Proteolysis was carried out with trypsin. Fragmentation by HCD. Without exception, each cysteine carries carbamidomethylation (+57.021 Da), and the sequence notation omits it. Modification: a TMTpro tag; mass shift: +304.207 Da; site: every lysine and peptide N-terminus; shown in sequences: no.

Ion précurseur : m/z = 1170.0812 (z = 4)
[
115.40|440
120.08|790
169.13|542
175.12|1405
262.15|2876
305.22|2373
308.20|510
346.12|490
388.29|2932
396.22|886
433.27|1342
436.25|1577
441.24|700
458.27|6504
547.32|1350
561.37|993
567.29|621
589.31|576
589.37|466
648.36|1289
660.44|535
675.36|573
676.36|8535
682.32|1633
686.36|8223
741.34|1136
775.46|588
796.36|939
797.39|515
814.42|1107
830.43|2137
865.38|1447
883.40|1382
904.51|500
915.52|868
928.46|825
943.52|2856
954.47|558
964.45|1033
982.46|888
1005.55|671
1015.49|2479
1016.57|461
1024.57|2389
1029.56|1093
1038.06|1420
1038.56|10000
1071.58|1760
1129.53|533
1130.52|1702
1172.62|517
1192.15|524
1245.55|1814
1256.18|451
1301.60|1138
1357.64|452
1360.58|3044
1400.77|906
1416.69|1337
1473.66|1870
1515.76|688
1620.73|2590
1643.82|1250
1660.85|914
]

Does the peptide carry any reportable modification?
Nope.

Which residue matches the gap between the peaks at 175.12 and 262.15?
With a residue mass of 87.03, serine (S) matches the gap of 87.03.

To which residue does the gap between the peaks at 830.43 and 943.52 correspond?
For a gap of 113.09, the match is leucine or isoleucine (L/I), with residue mass 113.08.

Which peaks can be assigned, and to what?
y1 +R = 175.12, y2 +S = 262.15, y4 +PV = 458.27, y5 +M = 589.31, y6 +P = 686.36, y7 +Q = 814.42, y8 +N = 928.46, y9 +S = 1015.49, y10 +D = 1130.52, y11 +D = 1245.55, y12 +D = 1360.58, y13 +L = 1473.66, y14 +F = 1620.73, y23 2+ = 1301.60, b1 +Q = 433.27, b2 +N = 547.32, b3 +E = 676.36, b5 +PG = 830.43, b6 +L = 943.52, b7 +Q = 1071.58, b8 +T = 1172.62, b10 +ED = 1416.69, b11 +V = 1515.76, b12 +Q = 1643.82, b13 2+ +K = 1038.56, b16 2+ +PPL = 1192.15, b17 2+ +Q = 1256.18, y4-NH3 = 441.24, b13-H2O 2+ = 1029.56, a3 = 648.36, a6 = 915.52, int PPL = 308.20, int TED = 346.12, int PGLQ = 396.22, int PPLQ = 436.25, int QK = 561.37, int PPLQM = 567.29, int VQK = 660.44, int PPLQMD = 682.32, int DVQK = 775.46, immonium F = 120.08, intact tag = 305.22

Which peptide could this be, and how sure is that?
  QNEPGLQTEDVQKPPLQMDNSVFLDDDSNQPMPVSR	firm

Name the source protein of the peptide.
UPF0688 protein C1orf174 (C1orf174, Q8IYL3), residues 162 to 197.

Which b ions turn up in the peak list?
b1, b2, b3, b5, b6, b7, b8, b10, b11, b12, b13, b16 and b17.